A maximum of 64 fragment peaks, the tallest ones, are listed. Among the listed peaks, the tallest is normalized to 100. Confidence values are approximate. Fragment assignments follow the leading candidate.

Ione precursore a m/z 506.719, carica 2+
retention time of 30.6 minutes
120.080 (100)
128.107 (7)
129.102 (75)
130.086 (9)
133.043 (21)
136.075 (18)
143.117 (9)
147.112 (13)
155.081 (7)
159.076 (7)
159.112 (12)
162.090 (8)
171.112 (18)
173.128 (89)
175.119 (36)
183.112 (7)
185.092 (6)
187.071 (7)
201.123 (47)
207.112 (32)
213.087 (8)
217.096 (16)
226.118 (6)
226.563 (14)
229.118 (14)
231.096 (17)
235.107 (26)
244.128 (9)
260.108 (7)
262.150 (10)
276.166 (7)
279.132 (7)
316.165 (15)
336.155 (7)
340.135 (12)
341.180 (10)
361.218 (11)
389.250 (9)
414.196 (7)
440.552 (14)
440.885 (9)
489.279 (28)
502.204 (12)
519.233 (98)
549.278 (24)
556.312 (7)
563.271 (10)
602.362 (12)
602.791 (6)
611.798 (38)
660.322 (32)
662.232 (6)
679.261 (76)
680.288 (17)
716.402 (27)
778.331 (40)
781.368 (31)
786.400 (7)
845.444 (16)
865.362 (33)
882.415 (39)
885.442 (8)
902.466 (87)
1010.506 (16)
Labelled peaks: y1 175.119; y4 519.233; y5 679.261; y5²⁺ 340.135; y6 778.331; y7 865.362; b2 235.107; y4-NH3 502.204; y5-NH3 662.232; b2-H2O 217.096; b3-H2O 316.165; a2 207.112; immonium F 120.080; immonium C(cam) 133.043
ID: FSVC(+57.02)PSC(+57.02)R (99%)
Formula: C41H65N13O13S2 | Theoretical neutral mass: 1011.4266 Da | Matched intensity: 37% | Bonds covered: 5 of 7 | Organism: Fervidobacterium pennivorans | Precursor neutral mass: 1011.423 Da | Order taken from the database: P5-C7
Probable co-eluting peptide: TVPPDKTTMC(+57.02)ITR, 3+, precursor 507.26. Ions: b2 201.123; y2 276.166; y3 389.250; y4 549.278; y6 781.368; y7 882.415; y8 1010.506

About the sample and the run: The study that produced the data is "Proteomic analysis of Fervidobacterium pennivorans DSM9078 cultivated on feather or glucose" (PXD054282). Derived from Fervidobacterium pennivorans DSM 9078. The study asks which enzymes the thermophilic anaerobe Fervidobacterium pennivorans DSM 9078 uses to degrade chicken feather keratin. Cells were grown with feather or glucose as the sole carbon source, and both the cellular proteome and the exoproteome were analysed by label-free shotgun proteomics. Experimental condition: strain: DSM 9078; genome: CP003260. Proteins were proteolysed with trypsin. Recorded on Orbitrap Exploris 480.